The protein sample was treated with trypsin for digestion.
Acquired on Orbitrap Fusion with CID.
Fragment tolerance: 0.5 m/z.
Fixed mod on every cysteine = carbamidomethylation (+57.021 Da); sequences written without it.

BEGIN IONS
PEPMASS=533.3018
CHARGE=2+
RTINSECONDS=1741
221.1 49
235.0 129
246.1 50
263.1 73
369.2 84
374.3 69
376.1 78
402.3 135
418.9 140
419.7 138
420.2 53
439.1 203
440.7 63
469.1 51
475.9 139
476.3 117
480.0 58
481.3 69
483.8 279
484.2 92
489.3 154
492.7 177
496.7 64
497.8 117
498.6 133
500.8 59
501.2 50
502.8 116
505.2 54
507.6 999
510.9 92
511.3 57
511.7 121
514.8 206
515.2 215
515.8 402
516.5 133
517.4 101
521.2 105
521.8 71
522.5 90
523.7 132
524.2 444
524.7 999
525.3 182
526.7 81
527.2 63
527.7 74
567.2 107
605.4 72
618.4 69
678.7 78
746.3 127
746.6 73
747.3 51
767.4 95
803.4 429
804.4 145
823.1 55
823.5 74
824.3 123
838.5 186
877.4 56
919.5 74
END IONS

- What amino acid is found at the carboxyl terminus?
  The residue is lysine (K).

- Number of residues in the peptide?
  Number of residues: 10.

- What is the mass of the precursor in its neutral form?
  1064.589 Da, from (m/z − 1.00728) × 2.

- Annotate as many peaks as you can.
  - y2, 246.1
- y3, 374.3
- y4, 489.3
- y7, 746.3
- y8, 803.4
- y9^2, 483.8
- b2, 263.1
- b9, 919.5
- a2, 235.0
- p-18^2, 524.2
- y8 iso1, 804.4

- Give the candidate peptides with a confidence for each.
  1. VYGGSLDKVK - confident

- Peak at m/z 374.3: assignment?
  m/z 374.3 is labelled y3, which refers to the last 3 residues (KVK), charge 1+.